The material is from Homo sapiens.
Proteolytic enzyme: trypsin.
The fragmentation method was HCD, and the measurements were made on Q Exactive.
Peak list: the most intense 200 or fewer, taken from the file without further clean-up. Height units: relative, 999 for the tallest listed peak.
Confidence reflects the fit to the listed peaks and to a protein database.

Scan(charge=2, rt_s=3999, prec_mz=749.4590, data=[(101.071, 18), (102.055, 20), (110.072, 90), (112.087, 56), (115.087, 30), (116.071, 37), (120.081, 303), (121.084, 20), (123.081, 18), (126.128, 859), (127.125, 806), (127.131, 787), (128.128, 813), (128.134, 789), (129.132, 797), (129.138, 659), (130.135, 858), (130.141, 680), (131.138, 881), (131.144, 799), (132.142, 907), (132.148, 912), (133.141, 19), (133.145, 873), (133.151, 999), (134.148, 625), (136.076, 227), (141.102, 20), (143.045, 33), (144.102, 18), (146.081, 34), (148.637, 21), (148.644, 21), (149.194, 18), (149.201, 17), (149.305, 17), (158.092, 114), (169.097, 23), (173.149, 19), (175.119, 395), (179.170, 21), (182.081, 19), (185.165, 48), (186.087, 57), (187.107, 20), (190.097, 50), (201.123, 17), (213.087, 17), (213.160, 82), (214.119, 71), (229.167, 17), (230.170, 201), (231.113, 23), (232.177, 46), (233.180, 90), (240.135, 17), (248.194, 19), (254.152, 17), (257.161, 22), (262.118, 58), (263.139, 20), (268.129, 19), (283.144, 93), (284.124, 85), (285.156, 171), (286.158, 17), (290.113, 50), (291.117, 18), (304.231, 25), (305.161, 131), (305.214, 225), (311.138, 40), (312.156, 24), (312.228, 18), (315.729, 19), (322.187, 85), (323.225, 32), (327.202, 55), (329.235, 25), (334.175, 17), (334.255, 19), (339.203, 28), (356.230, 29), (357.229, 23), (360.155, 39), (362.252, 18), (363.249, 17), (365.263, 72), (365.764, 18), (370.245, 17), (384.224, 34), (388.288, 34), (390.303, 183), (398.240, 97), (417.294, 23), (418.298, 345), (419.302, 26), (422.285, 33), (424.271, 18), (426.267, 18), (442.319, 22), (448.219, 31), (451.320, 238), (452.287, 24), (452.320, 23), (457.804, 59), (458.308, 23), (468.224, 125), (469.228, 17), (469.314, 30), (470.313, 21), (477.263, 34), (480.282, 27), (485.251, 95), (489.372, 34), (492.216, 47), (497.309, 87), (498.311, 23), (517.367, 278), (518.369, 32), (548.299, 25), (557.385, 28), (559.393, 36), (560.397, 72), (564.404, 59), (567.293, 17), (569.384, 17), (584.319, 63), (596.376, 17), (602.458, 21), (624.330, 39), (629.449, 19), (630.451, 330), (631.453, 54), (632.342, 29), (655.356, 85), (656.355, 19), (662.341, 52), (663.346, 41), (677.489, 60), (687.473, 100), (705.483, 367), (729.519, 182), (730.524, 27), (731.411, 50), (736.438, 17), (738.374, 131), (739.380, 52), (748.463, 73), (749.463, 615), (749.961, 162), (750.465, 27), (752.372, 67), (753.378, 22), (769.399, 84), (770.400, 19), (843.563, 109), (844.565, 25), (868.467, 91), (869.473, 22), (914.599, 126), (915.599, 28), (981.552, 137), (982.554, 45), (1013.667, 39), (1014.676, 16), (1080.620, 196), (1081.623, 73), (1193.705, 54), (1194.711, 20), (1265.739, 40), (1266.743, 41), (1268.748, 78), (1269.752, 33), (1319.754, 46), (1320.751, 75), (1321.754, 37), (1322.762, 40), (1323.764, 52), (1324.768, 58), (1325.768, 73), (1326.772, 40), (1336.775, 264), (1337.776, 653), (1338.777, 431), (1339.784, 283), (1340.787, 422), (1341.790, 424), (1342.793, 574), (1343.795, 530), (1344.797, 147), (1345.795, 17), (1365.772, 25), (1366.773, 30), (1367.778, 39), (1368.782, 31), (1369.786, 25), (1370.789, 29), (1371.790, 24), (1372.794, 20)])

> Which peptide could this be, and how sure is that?
- [TMTpro]-LVLVNAVYFR, 0.99

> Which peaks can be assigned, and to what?
imm(R-NH3) (112.087); imm(F) (120.081); imm(F) 13C (121.084); tag reporter (126.128); tag reporter (127.125); tag reporter (127.131); tag reporter (128.128); tag reporter (128.134); tag reporter (129.132); tag reporter (129.138); tag reporter (130.135); tag reporter (130.141); tag reporter (131.138); tag reporter (131.144); tag reporter (132.142); tag reporter (132.148); tag reporter (133.141); tag reporter (133.145); tag reporter (133.151); tag reporter (134.148); imm(Y) (136.076); y1-NH3 (158.092); y1 (175.119); internal VNA (285.156); internal VNA 13C (286.158); y2-NH3 (305.161); intact tag (305.214); internal VLV (312.228); y2 (322.187); internal LVN (327.202); internal AVY (334.175); internal VNAV (384.224); a1 (390.303); internal LVNA (398.240); b1 (418.298); b1 13C (419.302); internal NAVY (448.219); y3-NH3 (468.224); y3-NH3 13C (469.228); y3 (485.251); a2 (489.372); b2 (517.367); b2 13C (518.369); y4-NH3 (567.293); y4 (584.319); a3 (602.458); b3 (630.451); b3 13C (631.453); y5 (655.356); y5 13C (656.355); b4 (729.519); b4 13C (730.524); p(2+) (749.463); p(2+) 13C (749.961); p(2+) 13C2 (750.465); y6-NH3 (752.372); y6-NH3 13C (753.378); y6 (769.399); y6 13C (770.400); b5 (843.563); b5 13C (844.565); y7 (868.467); y7 13C (869.473); b6 (914.599); b6 13C (915.599); y8 (981.552); y8 13C (982.554); b7 (1013.667); b7 13C (1014.676); y9 (1080.620); y9 13C (1081.623)

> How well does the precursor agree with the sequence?
Calculation gives m/z 749.4593, hence an error of -0.4 ppm.

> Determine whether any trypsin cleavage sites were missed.
There are none.